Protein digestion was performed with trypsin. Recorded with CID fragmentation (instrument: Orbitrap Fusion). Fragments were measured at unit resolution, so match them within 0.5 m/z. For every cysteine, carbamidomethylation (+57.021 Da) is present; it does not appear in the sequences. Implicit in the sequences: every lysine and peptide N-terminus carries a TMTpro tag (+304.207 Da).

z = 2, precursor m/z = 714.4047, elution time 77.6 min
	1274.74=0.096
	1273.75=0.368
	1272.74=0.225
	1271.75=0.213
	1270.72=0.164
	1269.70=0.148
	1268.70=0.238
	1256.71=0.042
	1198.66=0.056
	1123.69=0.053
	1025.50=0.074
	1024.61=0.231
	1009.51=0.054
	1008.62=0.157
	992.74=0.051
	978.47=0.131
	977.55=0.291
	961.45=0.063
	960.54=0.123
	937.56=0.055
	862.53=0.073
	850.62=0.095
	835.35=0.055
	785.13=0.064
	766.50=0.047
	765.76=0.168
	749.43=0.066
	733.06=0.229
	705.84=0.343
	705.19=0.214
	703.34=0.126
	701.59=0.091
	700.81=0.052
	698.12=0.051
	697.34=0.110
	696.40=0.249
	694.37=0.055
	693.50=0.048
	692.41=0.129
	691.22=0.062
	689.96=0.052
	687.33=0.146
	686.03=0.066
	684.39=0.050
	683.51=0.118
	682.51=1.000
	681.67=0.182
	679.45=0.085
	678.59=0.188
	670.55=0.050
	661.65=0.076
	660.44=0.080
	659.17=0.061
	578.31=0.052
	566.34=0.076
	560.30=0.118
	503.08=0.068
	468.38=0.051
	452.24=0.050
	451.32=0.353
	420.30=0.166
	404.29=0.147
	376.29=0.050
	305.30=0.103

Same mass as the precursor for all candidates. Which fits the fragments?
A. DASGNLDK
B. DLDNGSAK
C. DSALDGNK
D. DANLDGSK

A

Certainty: 0.99
Fragment assignments:
mz,ion
451.32,y1
566.34,y2
850.62,y5
937.56,y6
1008.62,y7
420.30,b1
578.31,b3
749.43,b5
862.53,b6
977.55,b7
560.30,b3-H2O
960.54,b7-NH3
705.84,p-H2O^2
452.24,y1 M+1
961.45,b7-NH3 M+1
978.47,b7 M+1
1009.51,y7 M+1